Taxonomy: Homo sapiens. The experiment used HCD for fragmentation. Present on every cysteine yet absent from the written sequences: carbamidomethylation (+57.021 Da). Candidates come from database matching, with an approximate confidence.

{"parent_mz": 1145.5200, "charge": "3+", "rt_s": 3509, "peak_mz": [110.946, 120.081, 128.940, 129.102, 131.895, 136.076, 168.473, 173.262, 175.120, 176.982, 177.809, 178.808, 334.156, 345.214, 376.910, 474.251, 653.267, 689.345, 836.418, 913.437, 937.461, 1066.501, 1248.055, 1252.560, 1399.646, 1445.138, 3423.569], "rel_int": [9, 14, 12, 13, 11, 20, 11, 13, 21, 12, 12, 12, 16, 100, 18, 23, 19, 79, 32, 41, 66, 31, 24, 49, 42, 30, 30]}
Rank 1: SYQNSGLDHFQNSNIDQSFWETFGSAEPTK
Certainty: probable, 90%
Elemental formula: C151H212N40O53 | Theoretical neutral mass: 3433.5123 Da | Precursor mass error: +7.5 ppm | Explained intensity: 64% | From protein: ADP-ribosylation factor GTPase-activating protein 1 (ARFGAP1, Q8N6T3) | Location: 310-339 | Neutral mass: 3433.538 Da | Order taken from the database: S1-S18, G24-A26, P28-K30
Annotated peaks: {"y3": 345.214, "y4": 474.251, "y7": 689.345, "y8": 836.418, "y9": 937.461, "y10": 1066.501, "y11": 1252.560, "y12": 1399.646, "y1-18": 129.102, "int. FW": 334.156, "immonium F": 120.081, "immonium Y": 136.076}